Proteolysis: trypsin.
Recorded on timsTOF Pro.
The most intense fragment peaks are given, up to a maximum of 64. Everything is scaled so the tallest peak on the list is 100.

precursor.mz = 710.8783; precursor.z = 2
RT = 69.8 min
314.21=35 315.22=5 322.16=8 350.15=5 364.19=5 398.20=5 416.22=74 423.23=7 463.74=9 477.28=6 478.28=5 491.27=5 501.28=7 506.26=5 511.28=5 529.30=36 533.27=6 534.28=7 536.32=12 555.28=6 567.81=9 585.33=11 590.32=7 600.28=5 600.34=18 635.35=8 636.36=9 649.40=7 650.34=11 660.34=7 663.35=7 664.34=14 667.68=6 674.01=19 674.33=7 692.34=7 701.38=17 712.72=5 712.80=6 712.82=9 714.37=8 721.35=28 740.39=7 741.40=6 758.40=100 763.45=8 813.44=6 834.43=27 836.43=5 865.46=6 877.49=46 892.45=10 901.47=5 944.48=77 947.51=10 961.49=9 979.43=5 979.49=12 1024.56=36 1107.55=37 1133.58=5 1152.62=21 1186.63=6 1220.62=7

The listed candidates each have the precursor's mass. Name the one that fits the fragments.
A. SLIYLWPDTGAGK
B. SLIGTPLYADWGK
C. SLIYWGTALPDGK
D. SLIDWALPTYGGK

Chosen: C (SLIYWGTALPDGK).

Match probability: 99%
Fragment annotation: y4 416.22, y5 529.30, y6 600.34, y7 701.38, y8 758.40, y9 944.48, y10 1107.55, y11 1220.62, b3 314.21, b5 663.35, b8 892.45, y4-H2O 398.20, y5-H2O 511.28, y8-H2O 740.39, y9-H2O^2+ 463.74, a5 635.35